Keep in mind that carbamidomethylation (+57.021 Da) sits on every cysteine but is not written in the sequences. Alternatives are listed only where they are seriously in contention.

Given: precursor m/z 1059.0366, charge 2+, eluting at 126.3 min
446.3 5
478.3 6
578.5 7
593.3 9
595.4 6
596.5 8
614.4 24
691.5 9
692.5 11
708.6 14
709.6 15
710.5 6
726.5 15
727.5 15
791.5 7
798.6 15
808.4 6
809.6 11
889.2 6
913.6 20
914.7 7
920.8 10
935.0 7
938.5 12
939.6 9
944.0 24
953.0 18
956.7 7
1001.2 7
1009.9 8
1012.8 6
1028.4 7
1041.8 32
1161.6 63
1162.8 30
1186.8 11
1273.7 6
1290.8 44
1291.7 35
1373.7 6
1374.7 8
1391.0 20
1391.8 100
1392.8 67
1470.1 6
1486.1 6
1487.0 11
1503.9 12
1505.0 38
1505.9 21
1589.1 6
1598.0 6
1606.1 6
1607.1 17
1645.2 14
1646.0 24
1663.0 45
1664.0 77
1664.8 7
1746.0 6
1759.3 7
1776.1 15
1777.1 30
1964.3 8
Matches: {"VNQIGTLTETFDAIEMAQK(+8)": "almost certain, 99%"}
PTMs: a heavy SILAC label on K19
Formula: C85[13C]6H149N21[15N]2O32S
Monoisotopic mass: 2116.0602 Da
Error: -0.7 ppm
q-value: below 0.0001
Protein: Enolase (eno, A6QF85)
Taxon: Staphylococcus aureus
Order not fixed by the main ion series: T10-F11, E15-K19
Fragment ions: 1391.8 -> y12 | 1392.8 -> y12 M+1 | 1161.6 -> y10 | 1663.0 -> y15 | 1290.8 -> y11 | 1505.0 -> y13 | 1291.7 -> y11 M+1 | 1162.8 -> y10 M+1 | 614.4 -> y5 | 1646.0 -> y15-NH3 | 1505.9 -> y13 M+1 | 913.6 -> y8 | 1391.0 -> b13 | 953.0 -> y17++ | 727.5 -> y6 | 709.6 -> b7-NH3 or y6-H2O | 798.6 -> y7 | 1776.1 -> y16 | 726.5 -> b7 | 708.6 -> b7-H2O | 1503.9 -> b14 | 809.6 -> b8-H2O | 1186.8 -> b11-H2O | 1487.0 -> b14-NH3 or y13-H2O | 1009.9 -> y18++ | 596.5 -> b6-NH3 or y5-H2O | 1374.7 -> y12-NH3 | 956.7 -> b9 | 914.7 -> y8 M+1 | 1606.1 -> y14 | 1746.0 -> b16-H2O | 1273.7 -> y11-NH3 | 595.4 -> b6-H2O

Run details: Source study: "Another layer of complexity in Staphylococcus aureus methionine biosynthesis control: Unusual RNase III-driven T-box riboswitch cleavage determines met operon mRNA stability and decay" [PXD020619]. The sample under study is from Staphylococcus aureus subsp. aureus str. Newman. Digestion enzyme: trypsin. The peptide ions were fragmented by CID. Fragment masses are of low resolution, good to about 0.5 m/z.